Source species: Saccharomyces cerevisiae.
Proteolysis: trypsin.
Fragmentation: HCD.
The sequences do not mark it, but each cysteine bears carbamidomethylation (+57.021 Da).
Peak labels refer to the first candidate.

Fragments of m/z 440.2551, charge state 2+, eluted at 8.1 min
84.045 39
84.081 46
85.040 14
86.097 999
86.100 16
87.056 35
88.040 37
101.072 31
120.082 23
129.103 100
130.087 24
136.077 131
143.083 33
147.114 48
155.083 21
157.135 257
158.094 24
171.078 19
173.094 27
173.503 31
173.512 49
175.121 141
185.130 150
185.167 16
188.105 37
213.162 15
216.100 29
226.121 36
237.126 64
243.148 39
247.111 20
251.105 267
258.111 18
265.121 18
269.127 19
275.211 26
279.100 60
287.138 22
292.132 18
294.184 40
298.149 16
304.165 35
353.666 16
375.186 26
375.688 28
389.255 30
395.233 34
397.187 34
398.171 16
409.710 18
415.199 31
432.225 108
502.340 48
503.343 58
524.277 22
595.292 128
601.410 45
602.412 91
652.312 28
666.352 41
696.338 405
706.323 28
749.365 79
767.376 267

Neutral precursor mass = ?
878.496 Da = 2 × (m/z − 1.00728).

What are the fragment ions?
* 147.114 = y1 +K
* 275.211 = y2 +K
* 389.255 = y3 +N
* 502.340 = y4 +L
* 601.410 = y5 +V
* 279.100 = b2 +DY
* 129.103 = y1-18
* 130.087 = y1-17
* 88.040 = a1
* 251.105 = a2
* 84.081 = Imm-K-17
* 86.097 = Imm-L/I
* 87.056 = Imm-N
* 136.077 = Imm-Y

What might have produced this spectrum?
DYVLNKK (prob. 0.99)
Probably co-isolated: IATYQER, charge 2, m/z 440.73; its peaks: y1 175.121, b2 185.130, y2 304.165, y3 432.225, y4 595.292, y5 696.338, y6 767.376